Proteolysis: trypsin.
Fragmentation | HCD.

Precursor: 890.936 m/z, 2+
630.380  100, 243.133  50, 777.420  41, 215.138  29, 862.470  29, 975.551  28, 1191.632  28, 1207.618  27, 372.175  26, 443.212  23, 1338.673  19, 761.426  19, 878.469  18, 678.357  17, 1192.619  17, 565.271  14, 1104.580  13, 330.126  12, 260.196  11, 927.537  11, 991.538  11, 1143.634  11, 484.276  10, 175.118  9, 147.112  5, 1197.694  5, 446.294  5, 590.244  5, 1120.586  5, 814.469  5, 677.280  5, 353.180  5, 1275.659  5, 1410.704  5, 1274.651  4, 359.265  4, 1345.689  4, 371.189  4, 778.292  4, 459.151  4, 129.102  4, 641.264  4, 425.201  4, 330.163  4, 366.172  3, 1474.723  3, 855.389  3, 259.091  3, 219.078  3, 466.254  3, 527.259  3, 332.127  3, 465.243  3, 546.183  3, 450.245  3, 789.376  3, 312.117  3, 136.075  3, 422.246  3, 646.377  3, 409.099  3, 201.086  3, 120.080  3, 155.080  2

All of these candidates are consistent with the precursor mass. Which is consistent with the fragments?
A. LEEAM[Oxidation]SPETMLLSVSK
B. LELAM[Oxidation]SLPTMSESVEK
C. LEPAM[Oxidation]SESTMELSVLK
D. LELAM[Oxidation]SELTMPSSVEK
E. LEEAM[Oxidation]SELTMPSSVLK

It's E: LEEAM[Oxidation]SELTMPSSVLK.

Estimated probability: 98%
Assignments: 129.102 (y1-18), 147.112 (y1), 201.086 (internal-EA), 215.138 (a2), 219.078 (internal-AM[Oxidation]), 243.133 (b2), 259.091 (internal-EE), 260.196 (y2), 312.117 (internal-EEA-18), 330.126 (internal-EEA), 330.163 (internal-SEL), 359.265 (y3), 371.189 (internal-PSSV), 372.175 (b3), 425.201 (b4-18), 443.212 (b4), 446.294 (y4), 484.276 (internal-PSSVL), 590.244 (b5), 630.380 (y6), 677.280 (b6), 761.426 (y7), 862.470 (y8), 975.551 (y9), 1104.580 (y10), 1191.632 (y11), 1338.673 (y12)